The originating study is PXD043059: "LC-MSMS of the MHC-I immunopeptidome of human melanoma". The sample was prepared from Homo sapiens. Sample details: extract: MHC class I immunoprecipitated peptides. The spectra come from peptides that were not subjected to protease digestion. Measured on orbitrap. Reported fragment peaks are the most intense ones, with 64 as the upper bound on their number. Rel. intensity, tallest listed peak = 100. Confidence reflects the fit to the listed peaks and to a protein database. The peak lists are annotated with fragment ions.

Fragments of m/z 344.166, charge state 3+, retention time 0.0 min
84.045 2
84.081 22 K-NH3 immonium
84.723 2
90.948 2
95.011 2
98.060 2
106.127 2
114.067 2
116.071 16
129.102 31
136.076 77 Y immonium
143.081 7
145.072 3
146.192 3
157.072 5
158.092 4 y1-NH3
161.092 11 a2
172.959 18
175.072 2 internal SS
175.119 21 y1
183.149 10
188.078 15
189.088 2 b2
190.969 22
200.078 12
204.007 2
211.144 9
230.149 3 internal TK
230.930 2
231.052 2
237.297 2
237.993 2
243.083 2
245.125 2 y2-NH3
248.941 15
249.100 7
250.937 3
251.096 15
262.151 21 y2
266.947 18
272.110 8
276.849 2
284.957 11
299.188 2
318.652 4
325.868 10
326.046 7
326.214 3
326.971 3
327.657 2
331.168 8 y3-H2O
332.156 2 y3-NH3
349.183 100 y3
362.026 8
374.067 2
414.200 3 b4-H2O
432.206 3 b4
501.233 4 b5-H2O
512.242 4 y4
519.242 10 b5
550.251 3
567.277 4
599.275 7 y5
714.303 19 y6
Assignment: STKDSYSSR
Estimated probability: 99%
Not ruled out: none found
Chemical formula: C41H67N13O18
Bond coverage: 7 of 8
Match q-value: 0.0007